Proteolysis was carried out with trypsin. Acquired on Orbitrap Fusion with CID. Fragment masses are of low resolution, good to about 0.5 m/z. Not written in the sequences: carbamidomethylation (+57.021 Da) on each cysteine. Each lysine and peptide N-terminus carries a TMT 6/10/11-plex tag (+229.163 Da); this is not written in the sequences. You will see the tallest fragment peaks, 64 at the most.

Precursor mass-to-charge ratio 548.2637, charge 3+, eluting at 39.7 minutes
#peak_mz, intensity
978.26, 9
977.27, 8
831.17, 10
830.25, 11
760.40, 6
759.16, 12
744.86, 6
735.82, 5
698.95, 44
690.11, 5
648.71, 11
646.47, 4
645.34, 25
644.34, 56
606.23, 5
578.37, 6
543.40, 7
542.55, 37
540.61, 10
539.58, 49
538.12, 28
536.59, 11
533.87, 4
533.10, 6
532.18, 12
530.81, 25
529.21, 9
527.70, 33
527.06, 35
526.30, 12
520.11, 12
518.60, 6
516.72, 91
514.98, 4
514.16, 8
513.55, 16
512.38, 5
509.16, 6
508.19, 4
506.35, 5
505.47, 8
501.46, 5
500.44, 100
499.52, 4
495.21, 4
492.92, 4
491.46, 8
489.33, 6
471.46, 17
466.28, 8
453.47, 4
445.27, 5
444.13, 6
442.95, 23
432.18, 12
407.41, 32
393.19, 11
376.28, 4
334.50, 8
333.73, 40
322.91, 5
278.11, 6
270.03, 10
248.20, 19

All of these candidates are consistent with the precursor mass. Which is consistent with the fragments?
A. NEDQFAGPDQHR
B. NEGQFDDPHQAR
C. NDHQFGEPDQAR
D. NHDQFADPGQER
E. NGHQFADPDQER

E, which is NGHQFADPDQER.

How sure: confident, 98%
Annotated peaks: 270.03 b3^2; 333.73 b4^2; 407.41 b5^2; 432.18 y3; 442.95 b6^2; 489.33 y8^2; 500.44 b7^2; 520.11 b3-H2O; 529.21 y4-H2O; 538.12 b3; 542.55 prec-H2O^3; 606.23 b9^2; 644.34 y5; 645.34 y5+i; 759.16 y6; 830.25 y7; 977.27 y8